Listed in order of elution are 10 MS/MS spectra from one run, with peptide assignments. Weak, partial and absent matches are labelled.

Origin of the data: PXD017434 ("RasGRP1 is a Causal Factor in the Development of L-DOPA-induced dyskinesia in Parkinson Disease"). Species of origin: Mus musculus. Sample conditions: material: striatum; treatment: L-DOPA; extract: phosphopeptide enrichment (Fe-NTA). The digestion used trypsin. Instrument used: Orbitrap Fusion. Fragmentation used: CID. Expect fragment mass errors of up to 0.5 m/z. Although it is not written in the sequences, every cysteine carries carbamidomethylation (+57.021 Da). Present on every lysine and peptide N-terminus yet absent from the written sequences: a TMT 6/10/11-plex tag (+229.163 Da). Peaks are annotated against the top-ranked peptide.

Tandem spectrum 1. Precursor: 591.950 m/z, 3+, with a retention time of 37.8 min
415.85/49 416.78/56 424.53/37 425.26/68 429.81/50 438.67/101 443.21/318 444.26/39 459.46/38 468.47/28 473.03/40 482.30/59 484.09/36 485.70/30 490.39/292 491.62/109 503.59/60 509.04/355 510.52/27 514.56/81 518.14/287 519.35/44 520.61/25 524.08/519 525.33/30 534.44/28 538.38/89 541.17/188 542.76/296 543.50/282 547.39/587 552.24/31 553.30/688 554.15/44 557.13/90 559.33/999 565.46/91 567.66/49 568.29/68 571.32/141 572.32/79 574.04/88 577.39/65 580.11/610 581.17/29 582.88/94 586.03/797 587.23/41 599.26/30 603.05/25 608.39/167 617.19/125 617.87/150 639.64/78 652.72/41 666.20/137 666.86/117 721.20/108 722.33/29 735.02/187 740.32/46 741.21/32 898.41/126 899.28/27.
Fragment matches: {"443.21": "y4", "740.32": "y7 +TPV", "898.41": "y9 +SA", "541.17": "b3 +GSS(ph)", "438.67": "b6^2 +PTH", "666.20": "b11^2", "735.02": "b12^2 +H", "524.08": "b13^3 +T", "553.30": "b14^3 +S", "721.20": "b5-18", "559.33": "p-98^3", "586.03": "p-18^3", "444.26": "y4 iso1", "722.33": "b5-18 iso1", "899.28": "y9 iso1"}
Candidates, best first:
1) GSS(ph)PTHSATPVHTSV | 0.75
2) GS(ph)SPTHSATPVHTSV | 0.15
3) GSSPT(ph)HSATPVHTSV | 0.05
Organism: Mus musculus

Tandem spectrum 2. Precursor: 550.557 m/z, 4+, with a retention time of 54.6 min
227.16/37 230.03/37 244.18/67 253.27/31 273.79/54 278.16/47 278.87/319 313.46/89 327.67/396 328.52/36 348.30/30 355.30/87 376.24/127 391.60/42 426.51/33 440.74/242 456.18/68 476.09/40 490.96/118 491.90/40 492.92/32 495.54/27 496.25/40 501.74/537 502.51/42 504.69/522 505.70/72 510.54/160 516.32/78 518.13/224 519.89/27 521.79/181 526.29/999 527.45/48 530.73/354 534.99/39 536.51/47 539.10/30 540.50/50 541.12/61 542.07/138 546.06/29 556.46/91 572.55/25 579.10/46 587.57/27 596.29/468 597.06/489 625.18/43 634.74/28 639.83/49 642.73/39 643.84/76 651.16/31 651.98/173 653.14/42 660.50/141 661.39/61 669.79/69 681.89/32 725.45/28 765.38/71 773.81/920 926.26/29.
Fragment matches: {"596.29": "y9^2", "660.50": "y10^2 +Q", "773.81": "y12^2 +PE", "376.24": "b4^2", "556.46": "b3-98", "278.87": "b3-98^2", "327.67": "b3^2 or b4-98^2", "440.74": "b5^2 or y10^3", "504.69": "b6^2 or b7-98^2", "510.54": "y7-18^2 or y12-17^3", "526.29": "p-98^4"}
Candidates, best first:
1) TRS(ph)PEQPGTKPPLPR | 0.90
PTMs: phosphorylation on S3
Theoretical neutral mass: 2198.1978 Da
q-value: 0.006
Organism: Mus musculus

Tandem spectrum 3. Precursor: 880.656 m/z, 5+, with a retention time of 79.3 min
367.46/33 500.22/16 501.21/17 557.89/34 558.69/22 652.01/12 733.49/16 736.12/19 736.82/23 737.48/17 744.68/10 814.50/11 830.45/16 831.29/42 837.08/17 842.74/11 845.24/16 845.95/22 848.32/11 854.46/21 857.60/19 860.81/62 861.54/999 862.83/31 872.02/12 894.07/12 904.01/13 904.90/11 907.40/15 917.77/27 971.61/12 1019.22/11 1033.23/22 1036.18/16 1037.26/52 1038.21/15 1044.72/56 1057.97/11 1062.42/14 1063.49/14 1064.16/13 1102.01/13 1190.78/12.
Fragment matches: {"367.46": "y2^2 +KK", "557.89": "b6^2", "1033.23": "b20^3", "861.54": "p-98^5"}
Candidates, best first:
1) EGKPEDEVEPEDEEKS(ph)DEEEKPDKK | 0.90
PTMs: phosphorylation on S16
Theoretical neutral mass: 4398.2432 Da
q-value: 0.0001
Organism: Mus musculus

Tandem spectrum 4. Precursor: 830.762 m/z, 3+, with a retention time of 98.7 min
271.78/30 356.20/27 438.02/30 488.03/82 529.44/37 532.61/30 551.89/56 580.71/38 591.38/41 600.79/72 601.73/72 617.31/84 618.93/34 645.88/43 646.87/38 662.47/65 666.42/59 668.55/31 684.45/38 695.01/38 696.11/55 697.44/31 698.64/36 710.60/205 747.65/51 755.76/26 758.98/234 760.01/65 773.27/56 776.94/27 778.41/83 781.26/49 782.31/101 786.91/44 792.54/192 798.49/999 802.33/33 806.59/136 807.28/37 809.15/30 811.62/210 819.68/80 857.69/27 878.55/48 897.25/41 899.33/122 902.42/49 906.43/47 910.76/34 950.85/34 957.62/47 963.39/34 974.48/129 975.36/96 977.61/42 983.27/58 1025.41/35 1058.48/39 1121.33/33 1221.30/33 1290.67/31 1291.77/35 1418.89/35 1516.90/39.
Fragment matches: {"591.38": "y3 +NTK", "662.47": "y4 +A", "974.48": "y7 +PSQ", "488.03": "y7^2", "666.42": "b7^2", "1516.90": "b9 +GQ", "758.98": "b9^2", "438.02": "b4-98^2", "617.31": "b7-98^2", "1418.89": "b9-98", "798.49": "p-98^3", "975.36": "y7 iso1"}
Candidates, best first:
1) KSMS(ph)LDMGQPSQANTK | 0.60
2) KS(ph)MSLDMGQPSQANTK | 0.35
Organism: Mus musculus

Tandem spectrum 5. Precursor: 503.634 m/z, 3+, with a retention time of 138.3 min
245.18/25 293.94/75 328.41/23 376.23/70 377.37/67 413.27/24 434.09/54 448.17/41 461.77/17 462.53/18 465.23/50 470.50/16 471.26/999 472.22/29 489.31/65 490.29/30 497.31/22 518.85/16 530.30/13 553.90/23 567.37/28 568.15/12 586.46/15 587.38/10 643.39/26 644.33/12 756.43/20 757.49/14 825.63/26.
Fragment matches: {"376.23": "y1 +K", "489.31": "y2 +I", "245.18": "y2^2", "530.30": "b4", "643.39": "b5 +L", "756.43": "b6 +L", "567.37": "b9^2 +S(ph)PI", "328.41": "y4-98^2", "413.27": "b7-98^2", "471.26": "p-98^3", "644.33": "b5 iso1"}
Candidates, best first:
1) SAAALLS(ph)PIK | 0.99
PTMs: phosphorylation on S7
Theoretical neutral mass: 1507.8781 Da
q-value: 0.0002
Organism: Mus musculus

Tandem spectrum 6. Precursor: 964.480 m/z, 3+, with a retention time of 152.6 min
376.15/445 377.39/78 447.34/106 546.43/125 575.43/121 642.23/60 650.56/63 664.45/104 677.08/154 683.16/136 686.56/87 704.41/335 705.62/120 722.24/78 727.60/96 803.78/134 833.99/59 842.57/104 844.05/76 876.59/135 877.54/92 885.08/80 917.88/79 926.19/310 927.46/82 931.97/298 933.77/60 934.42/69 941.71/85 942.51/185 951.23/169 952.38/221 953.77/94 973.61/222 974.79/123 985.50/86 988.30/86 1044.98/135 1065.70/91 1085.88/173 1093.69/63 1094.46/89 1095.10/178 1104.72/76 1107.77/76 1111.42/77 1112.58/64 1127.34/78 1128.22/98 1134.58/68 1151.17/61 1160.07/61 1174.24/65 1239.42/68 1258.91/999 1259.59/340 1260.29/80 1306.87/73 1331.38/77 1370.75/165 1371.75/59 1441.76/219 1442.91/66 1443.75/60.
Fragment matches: {"376.15": "y1 +K", "447.34": "y2 +A", "575.43": "y3 +Q", "704.41": "y4 +E", "973.61": "y7 +GLV", "1104.72": "y8 +M", "1306.87": "y10 +TT", "1111.42": "b8", "1370.75": "b11 +STA", "1441.76": "b12 +A", "844.05": "b15^2 +SGT", "988.30": "b18^2 +TMG", "1044.98": "b19^2 +L", "1258.91": "b23^2", "951.23": "b17-18^2", "1174.24": "b22-98^2", "1094.46": "b20^2 or b8-17", "931.97": "p-98^3", "974.79": "y7 iso1", "1112.58": "b8 iso1", "1371.75": "b11 iso1", "1442.91": "b12 iso1"}
Candidates, best first:
1) QTT(ph)APATMSTAASGTTMGLVEQAK | 0.30
2) QT(ph)TAPATMSTAASGTTMGLVEQAK | 0.20
3) QTTAPAT(ph)MSTAASGTTMGLVEQAK | 0.20
4) QTTAPATMS(ph)TAASGTTMGLVEQAK | 0.10
5) something unlisted | 0.20

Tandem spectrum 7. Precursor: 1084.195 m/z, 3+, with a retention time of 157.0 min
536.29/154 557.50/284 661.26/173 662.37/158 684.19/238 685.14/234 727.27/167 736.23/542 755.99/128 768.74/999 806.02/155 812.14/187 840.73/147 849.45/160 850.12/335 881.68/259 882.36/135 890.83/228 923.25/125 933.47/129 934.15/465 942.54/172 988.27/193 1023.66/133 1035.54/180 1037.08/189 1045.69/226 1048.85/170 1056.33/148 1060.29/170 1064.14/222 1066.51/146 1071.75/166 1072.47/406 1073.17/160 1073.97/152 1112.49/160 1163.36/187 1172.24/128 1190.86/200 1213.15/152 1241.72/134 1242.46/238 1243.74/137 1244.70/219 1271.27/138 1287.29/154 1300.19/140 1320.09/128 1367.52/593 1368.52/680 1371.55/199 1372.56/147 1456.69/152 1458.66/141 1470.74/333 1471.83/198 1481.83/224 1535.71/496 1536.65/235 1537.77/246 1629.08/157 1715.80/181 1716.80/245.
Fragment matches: {"661.26": "y5", "988.27": "y8 +PTE", "1367.52": "y11 +PTT(ph)", "1535.71": "y13 +PA", "812.14": "y14^2 +S", "890.83": "y16^2 +GT", "1242.46": "y23^2", "557.50": "b3 +LLT", "1243.74": "b10", "1371.55": "b11 +Q", "1470.74": "b12 +V", "736.23": "b12^2", "1629.08": "b14 +GT", "1715.80": "b15 +S", "942.54": "b17^2 +PA", "806.02": "b14-18^2", "849.45": "b15-18^2", "933.47": "b17-18^2", "768.74": "y13^2 or b5", "1372.56": "b11 iso1", "1471.83": "b12 iso1", "1536.65": "y13 iso1"}
Candidates, best first:
1) LLTPNPGYGTQVGTSPAPTT(ph)PTEEEDLR | 0.80
2) LLTPNPGYGTQVGTSPAPT(ph)TPTEEEDLR | 0.05
3) something unlisted | 0.15
Organism: Mus musculus

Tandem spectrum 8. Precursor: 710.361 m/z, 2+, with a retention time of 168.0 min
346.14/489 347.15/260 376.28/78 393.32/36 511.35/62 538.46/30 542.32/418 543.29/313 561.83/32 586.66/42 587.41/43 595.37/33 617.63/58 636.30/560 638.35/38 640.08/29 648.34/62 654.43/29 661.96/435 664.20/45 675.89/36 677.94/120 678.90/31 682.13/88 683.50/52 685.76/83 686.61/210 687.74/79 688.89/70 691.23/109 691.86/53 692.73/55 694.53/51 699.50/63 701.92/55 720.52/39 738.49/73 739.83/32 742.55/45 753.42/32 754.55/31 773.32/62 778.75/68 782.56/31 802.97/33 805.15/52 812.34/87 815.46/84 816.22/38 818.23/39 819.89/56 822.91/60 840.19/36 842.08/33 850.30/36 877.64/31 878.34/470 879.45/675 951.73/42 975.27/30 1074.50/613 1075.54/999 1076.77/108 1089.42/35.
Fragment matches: {"346.14": "y3 +PVM", "542.32": "y5 +PV", "738.49": "y7 +PV", "682.13": "b4", "878.34": "b6 +PV", "1074.50": "b8 +PV", "664.20": "b4-18", "877.64": "b7-98"}
Candidates, best first:
1) SPTS(ph)PVPVPVM | 0.35
2) S(ph)PTSPVPVPVM | 0.30
3) SPT(ph)SPVPVPVM | 0.25
Organism: Mus musculus

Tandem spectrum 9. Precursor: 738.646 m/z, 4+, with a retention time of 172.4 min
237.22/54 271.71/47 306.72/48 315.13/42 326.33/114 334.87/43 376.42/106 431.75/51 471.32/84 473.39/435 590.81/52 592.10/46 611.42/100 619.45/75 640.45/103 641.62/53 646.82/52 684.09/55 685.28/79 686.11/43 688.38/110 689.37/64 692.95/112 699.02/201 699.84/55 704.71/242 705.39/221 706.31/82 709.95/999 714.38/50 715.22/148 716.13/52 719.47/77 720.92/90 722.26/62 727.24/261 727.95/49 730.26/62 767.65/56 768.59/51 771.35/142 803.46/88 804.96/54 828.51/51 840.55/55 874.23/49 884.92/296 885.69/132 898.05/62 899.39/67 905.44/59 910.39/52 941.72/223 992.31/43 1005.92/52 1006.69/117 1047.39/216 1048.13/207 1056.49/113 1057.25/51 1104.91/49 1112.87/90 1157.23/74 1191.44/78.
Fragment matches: {"376.42": "y1 +K", "473.39": "y2 +P", "640.45": "y3 +S(ph)", "840.55": "y5 +LS", "471.32": "y6^2 +T", "688.38": "b8^2", "803.46": "b10^2 +DD", "884.92": "b11^2 +Y", "1056.49": "b14^2 +LET", "271.71": "y3-98^2", "1191.44": "b17-98^2", "941.72": "b12^2 or y6", "641.62": "y3 iso1"}
Candidates, best first:
1) VAEQTFIKDDYLETLSS(ph)PK | 0.95
PTMs: phosphorylation on S17
Theoretical neutral mass: 2950.5549 Da
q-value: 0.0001
Organism: Mus musculus

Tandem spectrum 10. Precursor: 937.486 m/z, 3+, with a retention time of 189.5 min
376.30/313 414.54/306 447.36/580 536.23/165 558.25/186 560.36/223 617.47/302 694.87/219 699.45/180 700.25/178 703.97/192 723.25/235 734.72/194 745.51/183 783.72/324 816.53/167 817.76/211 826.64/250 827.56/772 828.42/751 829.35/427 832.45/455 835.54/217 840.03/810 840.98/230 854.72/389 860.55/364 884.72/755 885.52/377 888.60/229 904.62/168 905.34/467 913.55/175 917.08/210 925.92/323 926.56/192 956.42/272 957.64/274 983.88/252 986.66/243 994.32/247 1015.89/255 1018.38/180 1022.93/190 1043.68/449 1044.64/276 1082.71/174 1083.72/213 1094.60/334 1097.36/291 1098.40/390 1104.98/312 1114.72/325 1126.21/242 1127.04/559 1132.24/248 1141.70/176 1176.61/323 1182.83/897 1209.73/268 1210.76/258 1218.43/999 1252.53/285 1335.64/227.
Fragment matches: {"376.30": "y1 +K", "447.36": "y2 +A", "560.36": "y3 +L", "617.47": "y4 +G", "827.56": "y6 +PL", "414.54": "y6^2", "1043.68": "y8 +TD", "1114.72": "y9 +A", "745.51": "b5", "816.53": "b6 +A", "884.72": "b15^2", "1126.21": "b20^2", "1182.83": "b21^2 +L", "1218.43": "b22^2 +A", "1335.64": "b11-18", "840.03": "b14-18^2", "835.54": "b15-98^2", "1044.64": "y8 iso1"}
Candidates, best first:
1) ESVSLAGTPS(ph)DETLATDPLGLAK | 0.40
2) ESVSLAGT(ph)PSDETLATDPLGLAK | 0.25
3) ESVSLAGTPSDET(ph)LATDPLGLAK | 0.15
4) ES(ph)VSLAGTPSDETLATDPLGLAK | 0.05
5) something unlisted | 0.15
Organism: Mus musculus